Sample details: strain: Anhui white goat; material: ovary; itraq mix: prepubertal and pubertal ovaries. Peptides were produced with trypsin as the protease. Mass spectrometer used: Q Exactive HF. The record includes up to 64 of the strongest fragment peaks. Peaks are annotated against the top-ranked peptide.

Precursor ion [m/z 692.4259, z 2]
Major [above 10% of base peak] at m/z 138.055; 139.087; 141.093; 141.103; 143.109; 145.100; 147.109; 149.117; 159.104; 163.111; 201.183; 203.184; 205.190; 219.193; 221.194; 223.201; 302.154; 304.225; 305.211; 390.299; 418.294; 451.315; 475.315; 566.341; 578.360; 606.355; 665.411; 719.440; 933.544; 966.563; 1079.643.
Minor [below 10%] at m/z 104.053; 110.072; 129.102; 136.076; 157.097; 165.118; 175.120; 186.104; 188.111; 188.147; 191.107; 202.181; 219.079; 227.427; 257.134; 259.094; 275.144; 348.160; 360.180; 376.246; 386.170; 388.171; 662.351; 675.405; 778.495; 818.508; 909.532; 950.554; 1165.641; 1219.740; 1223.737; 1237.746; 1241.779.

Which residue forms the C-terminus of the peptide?
It is lysine (K).

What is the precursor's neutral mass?
1382.837 Da, where the mass equals 2 times (m/z − 1.00728).

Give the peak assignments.
451.315 is y1 | 566.341 is y2 | 665.411 is y3 | 778.495 is y4 | 909.532 is y5 | 966.563 is y6 | 418.294 is b1 | 475.315 is b2 | 606.355 is b3 | 719.440 is b4 | 818.508 is b5 | 390.299 is a1 | 578.360 is a3 | 302.154 is GMI internal | 104.053 is M immonium | 305.211 is whole tag

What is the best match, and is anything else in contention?
1. [iTRAQ8plex]-LGMIVDK[iTRAQ8plex] (99%)